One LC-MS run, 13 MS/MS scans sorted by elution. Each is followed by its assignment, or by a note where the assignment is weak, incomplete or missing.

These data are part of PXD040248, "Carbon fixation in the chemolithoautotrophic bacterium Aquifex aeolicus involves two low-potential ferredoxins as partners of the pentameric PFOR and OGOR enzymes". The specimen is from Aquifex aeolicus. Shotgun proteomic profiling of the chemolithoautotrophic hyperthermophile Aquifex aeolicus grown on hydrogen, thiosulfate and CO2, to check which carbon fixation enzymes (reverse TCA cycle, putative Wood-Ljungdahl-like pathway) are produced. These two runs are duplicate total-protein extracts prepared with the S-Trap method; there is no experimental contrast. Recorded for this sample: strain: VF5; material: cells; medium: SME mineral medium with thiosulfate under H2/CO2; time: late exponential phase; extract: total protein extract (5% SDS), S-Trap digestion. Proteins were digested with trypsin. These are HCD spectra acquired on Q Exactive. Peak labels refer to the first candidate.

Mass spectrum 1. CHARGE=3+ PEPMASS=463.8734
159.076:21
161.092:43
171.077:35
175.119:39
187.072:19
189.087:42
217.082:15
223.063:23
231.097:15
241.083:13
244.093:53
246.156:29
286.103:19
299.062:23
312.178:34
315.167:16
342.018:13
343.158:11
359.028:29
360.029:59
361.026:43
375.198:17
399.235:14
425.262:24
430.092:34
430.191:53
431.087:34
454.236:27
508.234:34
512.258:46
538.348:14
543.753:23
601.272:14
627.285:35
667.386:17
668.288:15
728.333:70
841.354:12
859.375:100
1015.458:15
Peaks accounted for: 159.08 [DA-CO internal], 161.09 [a2], 171.08 [b2-H2O], 175.12 [y1], 187.07 [DA internal], 189.09 [b2], 217.08 [TD internal], 244.09 [DAG internal], 246.16 [y2], 286.10 [b3-H2O], 343.16 [DAGV internal], 375.20 [y3], 430.19 [y7^2+], 508.23 [y9^2+], 512.26 [y4], 543.75 [y10^2+], 601.27 [y11^2+], 627.29 [y5], 728.33 [y6], 859.38 [y7], 1015.46 [y9]
Best hit: STDAGVMTDHEAR
Assignment confidence: 99%

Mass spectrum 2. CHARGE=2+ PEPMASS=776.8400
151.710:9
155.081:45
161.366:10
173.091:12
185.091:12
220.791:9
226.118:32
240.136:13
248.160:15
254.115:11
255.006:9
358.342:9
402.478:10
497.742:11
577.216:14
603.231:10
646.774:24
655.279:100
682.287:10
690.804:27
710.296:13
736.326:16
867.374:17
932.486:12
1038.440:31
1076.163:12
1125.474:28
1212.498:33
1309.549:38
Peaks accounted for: 155.08 [b2-H2O], 173.09 [b2], 185.09 [PS internal], 226.12 [b3-H2O], 248.16 [y2], 646.77 [y12-NH3^2+], 655.28 [y12^2+], 682.29 [y13-NH3^2+], 690.80 [y13^2+], 736.33 [y6], 867.37 [y7], 1038.44 [y9], 1125.47 [y10], 1212.50 [y11], 1309.55 [y12]
Best hit: ATAPSSGNMMNQN(+0.98)TK
Assignment confidence: 70%
Other possibilities: ATAPSSGNMMN(+0.98)QNTK (20%); ATAPSSGNMMNQ(+0.98)NTK (5%)
Localization is not certain.

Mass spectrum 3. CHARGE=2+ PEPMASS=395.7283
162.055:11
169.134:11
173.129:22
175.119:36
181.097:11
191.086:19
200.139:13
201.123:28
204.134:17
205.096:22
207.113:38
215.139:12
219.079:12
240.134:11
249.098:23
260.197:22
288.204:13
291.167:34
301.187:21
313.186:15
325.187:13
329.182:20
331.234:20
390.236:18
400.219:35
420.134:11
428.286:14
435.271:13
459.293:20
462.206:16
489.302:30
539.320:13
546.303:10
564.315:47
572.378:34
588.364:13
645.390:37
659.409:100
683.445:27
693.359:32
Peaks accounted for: 191.09 [a2], 219.08 [b2], 260.20 [y2], 313.19 [IQA internal], 329.18 [SIQ internal], 331.23 [y3], 400.22 [SIQA internal], 459.29 [y4], 572.38 [y5], 659.41 [y6]
Best hit: MSIQAIK
Assignment confidence: 98%

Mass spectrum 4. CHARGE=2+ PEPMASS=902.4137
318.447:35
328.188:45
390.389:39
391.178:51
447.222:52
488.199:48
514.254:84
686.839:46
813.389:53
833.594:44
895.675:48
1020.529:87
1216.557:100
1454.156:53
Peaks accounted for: 447.22 [y4], 488.20 [b5], 686.84 [y12^2+], 1216.56 [y10]
Best hit: VSDEGVEFQDHLQGDK via the M+1 peak
Assignment confidence: 70%

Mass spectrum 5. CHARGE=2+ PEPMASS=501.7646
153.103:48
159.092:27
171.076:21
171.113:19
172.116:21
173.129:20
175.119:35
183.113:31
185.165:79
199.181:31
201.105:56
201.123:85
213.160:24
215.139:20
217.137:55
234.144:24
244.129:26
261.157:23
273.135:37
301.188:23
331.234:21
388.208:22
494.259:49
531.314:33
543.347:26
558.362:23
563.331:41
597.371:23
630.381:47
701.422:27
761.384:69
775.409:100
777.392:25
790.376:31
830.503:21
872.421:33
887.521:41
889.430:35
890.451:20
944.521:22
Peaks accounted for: 159.09 [imm. W], 331.23 [y3], 761.38 [y6], 872.42 [y7-NH3], 889.43 [y7]
Best hit: IQDWEALK
Assignment confidence: 60%

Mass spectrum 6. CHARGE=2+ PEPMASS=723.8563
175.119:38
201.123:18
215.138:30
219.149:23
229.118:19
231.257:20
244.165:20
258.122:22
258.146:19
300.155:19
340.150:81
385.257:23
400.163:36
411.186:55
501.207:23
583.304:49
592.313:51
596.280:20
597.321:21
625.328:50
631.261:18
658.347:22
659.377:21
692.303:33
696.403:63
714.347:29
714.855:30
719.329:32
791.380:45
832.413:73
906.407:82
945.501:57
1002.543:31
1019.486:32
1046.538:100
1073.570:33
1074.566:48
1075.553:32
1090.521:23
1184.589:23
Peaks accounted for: 175.12 [y1], 400.16 [b3], 501.21 [b4], 583.30 [y10-H2O^2+], 592.31 [y10^2+], 596.28 [b5-H2O], 714.35 [prec-H2O^2+], 714.86 [prec-H2O^2+ isotope], 719.33 [y6], 832.41 [y7], 945.50 [y8], 1046.54 [y9]
Best hit: DFHTLIEEAQSR via the M+1 peak
Assignment confidence: 99%

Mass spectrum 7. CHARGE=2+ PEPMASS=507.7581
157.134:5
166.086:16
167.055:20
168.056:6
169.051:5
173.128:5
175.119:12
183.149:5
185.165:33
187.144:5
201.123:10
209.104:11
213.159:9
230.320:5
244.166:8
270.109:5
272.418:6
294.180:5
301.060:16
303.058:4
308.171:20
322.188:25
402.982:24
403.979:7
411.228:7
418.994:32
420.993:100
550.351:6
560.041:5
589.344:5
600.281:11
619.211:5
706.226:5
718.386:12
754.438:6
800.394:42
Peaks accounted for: 166.09 [y1], 209.10 [b2], 308.17 [b3], 589.34 [b6], 718.39 [b7]
Best hit: AHVPLAEMF
Assignment confidence: 85%

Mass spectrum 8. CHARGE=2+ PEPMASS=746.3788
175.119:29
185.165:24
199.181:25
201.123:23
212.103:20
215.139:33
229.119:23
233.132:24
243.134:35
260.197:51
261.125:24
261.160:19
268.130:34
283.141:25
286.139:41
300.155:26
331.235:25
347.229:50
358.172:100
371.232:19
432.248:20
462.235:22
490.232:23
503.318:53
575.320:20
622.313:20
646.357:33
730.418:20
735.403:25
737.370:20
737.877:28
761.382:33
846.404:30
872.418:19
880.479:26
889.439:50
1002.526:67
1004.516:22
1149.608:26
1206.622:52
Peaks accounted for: 260.20 [y2], 261.16 [FI internal], 268.13 [b2-H2O], 286.14 [b2], 331.24 [y3], 462.24 [a4], 490.23 [b4], 646.36 [y5], 737.37 [prec-H2O^2+], 737.88 [prec-NH3^2+], 761.38 [y6], 846.40 [b7], 872.42 [y7-NH3], 889.44 [y7], 1002.53 [y8], 1149.61 [y9], 1206.62 [y10]
Best hit: (+27.99)-KEGFIQDWEALK
Assignment confidence: 90%

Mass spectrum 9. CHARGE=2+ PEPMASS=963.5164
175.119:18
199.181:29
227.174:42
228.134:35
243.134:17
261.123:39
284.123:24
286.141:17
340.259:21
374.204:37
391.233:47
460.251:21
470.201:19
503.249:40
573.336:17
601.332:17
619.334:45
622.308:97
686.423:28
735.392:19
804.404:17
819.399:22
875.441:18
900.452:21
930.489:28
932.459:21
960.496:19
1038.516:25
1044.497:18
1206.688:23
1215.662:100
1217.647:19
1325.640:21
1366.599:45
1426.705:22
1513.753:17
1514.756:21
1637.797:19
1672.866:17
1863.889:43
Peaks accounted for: 199.18 [a2], 227.17 [b2], 340.26 [b3], 374.20 [y3-NH3], 391.23 [y3], 619.33 [y5], 804.40 [y7], 875.44 [y8], 1038.52 [y9], 1325.64 [y12], 1426.71 [y13], 1513.75 [y14], 1514.76 [y14 isotope]
Best hit: LILASTSSLYAGQPMPFK via the M+2 peak
Assignment confidence: 99%

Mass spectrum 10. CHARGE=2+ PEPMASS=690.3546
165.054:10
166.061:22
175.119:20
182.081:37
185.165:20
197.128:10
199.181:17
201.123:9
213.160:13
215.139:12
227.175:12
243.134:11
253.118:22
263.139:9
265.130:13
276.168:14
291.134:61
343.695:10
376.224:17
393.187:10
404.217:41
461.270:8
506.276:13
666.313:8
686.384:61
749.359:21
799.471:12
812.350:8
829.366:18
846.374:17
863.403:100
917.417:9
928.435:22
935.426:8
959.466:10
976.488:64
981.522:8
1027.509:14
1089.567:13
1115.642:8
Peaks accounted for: 175.12 [y1], 199.18 [LI-CO internal], 201.12 [VT internal], 227.18 [LI internal], 263.14 [a2], 276.17 [y2], 291.13 [b2], 376.22 [a3], 404.22 [b3], 506.28 [y4], 749.36 [y6], 846.37 [y7-NH3], 863.40 [y7], 959.47 [y8-NH3], 976.49 [y8], 1089.57 [y9]
Best hit: (+27.99)-VYLINNEMVTR
Assignment confidence: 85%

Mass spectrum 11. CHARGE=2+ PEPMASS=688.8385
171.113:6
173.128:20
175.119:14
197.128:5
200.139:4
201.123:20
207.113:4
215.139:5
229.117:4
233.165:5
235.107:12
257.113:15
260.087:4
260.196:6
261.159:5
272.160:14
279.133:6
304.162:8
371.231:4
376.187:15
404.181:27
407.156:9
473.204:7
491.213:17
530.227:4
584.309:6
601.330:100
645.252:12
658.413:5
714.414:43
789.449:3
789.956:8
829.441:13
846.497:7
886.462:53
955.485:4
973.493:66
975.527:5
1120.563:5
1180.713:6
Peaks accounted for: 173.13 [TV-CO internal], 175.12 [y1], 201.12 [TV internal], 207.11 [FS-CO internal], 229.12 [a2], 235.11 [FS internal], 257.11 [b2], 260.09 [SGD internal], 304.16 [y2], 376.19 [a3], 404.18 [b3], 407.16 [DFSG internal], 473.20 [b4-H2O], 491.21 [b4], 530.23 [b5-H2O], 584.31 [y5-NH3], 601.33 [y5], 645.25 [b6-H2O], 714.41 [y6], 829.44 [y7], 886.46 [y8], 955.49 [y9-H2O], 973.49 [y9], 1120.56 [y10]
Best hit: (+27.99)-IDFSGDIPTVER
Assignment confidence: 90%

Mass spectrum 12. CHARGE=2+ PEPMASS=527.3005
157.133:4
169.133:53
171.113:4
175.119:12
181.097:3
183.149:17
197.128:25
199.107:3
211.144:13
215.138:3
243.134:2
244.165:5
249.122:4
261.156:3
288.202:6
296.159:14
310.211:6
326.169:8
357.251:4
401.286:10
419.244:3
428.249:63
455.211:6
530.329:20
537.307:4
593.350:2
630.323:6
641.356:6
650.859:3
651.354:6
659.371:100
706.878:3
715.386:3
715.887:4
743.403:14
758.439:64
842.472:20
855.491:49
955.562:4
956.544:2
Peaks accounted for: 169.13 [PV-CO internal], 171.11 [a2], 175.12 [y1], 181.10 [b2-H2O], 183.15 [LP-CO internal], 197.13 [PV internal], 199.11 [b2], 211.14 [LP internal], 215.14 [EI-CO internal], 243.13 [EI internal], 288.20 [y2], 296.16 [b3], 310.21 [LPV internal], 326.17 [PVE internal], 401.29 [y3], 419.24 [y7-H2O^2+], 428.25 [y7^2+], 455.21 [PVEE internal], 530.33 [y4], 641.36 [y5-H2O], 659.37 [y5], 758.44 [y6], 855.49 [y7]
Best hit: (+27.99)-GLPVEEILR
Assignment confidence: 80%

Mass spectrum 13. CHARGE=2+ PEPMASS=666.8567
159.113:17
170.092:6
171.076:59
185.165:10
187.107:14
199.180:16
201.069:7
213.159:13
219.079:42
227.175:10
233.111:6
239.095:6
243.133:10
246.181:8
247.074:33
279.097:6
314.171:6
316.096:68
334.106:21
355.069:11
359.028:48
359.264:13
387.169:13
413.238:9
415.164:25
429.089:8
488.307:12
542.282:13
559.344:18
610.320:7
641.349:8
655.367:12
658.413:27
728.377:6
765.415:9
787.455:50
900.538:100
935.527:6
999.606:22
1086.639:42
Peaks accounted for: 159.11 [SV-CO internal], 185.17 [VL-CO internal], 187.11 [SV internal], 213.16 [VL internal], 219.08 [a2], 243.13 [LE internal], 246.18 [y2], 247.07 [b2], 314.17 [AEL internal], 316.10 [b3-H2O], 334.11 [b3], 359.26 [y3], 413.24 [LEVA internal], 415.16 [b4-H2O], 488.31 [y4], 559.34 [y5], 658.41 [y6], 787.46 [y7], 900.54 [y8], 999.61 [y9], 1086.64 [y10]
Best hit: N(+0.98)MSVLEVAELVK
Assignment confidence: 98%